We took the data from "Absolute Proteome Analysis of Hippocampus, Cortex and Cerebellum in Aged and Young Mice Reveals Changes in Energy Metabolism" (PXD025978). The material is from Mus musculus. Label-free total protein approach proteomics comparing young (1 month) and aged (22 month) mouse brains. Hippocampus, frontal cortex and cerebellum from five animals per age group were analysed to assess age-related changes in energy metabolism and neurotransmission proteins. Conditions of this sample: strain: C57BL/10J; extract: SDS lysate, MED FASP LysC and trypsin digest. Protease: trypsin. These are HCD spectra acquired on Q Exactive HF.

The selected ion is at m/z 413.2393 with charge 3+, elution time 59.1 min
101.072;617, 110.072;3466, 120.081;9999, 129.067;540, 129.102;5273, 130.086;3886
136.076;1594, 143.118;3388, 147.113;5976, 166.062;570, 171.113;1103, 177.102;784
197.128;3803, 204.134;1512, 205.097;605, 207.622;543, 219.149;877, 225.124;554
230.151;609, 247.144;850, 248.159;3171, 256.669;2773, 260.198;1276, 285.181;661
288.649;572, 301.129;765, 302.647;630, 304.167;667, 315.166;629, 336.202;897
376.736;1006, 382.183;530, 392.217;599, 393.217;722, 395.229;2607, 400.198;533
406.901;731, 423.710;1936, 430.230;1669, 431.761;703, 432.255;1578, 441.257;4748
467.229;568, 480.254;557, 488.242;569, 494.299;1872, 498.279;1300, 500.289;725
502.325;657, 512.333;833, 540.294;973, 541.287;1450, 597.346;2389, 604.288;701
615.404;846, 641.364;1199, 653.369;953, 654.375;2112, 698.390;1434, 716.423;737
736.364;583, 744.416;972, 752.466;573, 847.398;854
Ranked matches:
- IRGNVGFVFTK - firm, 99%
PTMs: none; Mass error: -1.5 ppm; Cleavages seen: 7 of 10; From protein: Large ribosomal subunit protein uL10 (Rplp0, P14869); Location: 82-92; Taxon: Mus musculus; Precursor neutral mass: 1236.696 Da
Fragment ions: 120.081 (F immonium); 129.102 (y1-H2O); 130.086 (y1-NH3); 147.113 (y1); 230.151 (y2-H2O); 248.159 (y2); 304.167 (int VGF); 395.229 (y3); 441.257 (b4); 494.299 (y4); 597.346 (b6); 641.364 (y5); 698.390 (y6); 716.423 (a7); 744.416 (b7)